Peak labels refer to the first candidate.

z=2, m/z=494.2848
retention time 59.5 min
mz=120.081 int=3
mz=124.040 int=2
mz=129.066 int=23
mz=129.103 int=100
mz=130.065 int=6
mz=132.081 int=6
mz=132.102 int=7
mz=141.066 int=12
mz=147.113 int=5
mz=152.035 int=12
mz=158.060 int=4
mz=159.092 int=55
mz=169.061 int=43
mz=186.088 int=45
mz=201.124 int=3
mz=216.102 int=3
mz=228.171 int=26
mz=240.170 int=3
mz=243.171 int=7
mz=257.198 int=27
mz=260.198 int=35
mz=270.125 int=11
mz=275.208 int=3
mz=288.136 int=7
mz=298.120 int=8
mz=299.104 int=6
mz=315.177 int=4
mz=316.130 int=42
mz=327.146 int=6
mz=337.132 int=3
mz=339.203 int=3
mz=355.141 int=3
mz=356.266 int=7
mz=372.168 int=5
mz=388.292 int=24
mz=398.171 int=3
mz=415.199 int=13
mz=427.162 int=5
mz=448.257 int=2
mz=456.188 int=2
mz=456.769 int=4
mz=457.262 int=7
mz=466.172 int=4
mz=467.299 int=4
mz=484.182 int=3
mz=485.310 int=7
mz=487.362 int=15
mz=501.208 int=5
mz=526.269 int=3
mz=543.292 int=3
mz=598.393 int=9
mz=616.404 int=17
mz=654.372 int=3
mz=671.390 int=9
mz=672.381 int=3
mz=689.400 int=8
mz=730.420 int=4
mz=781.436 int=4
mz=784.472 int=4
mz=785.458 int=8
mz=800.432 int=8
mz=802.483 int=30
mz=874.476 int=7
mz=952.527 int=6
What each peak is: y1 (132.102) | imm W (159.092) | b2-NH3 (169.061) | b2 (186.088) | int. VK (228.171) | y2-NH3 (243.171) | int. KK (257.198) | y2 (260.198) | int. WE-CO (288.136) | int. WE-H2O (298.120) | int. WE (316.130) | b3-NH3 (355.141) | int. VKK (356.266) | b3 (372.168) | y3 (388.292) | int. WEV (415.199) | y7-H2O^2 (456.769) | y7-NH3^2 (457.262) | b4-NH3 (484.182) | int. EVKK (485.310) | y4 (487.362) | b4 (501.208) | int. WEVK (543.292) | y5-H2O (598.393) | y5 (616.404) | y6-H2O (784.472) | y6-NH3 (785.458) | y6 (802.483)
Likeliest peptide: GQWEVKKI
Confidence: very strong
Calculated mass: 986.5549 Da; Bond coverage: 6 of 7; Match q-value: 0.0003; Species: Homo sapiens; Neutral mass: 986.555 Da

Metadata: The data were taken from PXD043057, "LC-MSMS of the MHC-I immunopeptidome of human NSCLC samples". Species: Homo sapiens. Enzyme field: none; sample not digested. The measurements were made on orbitrap.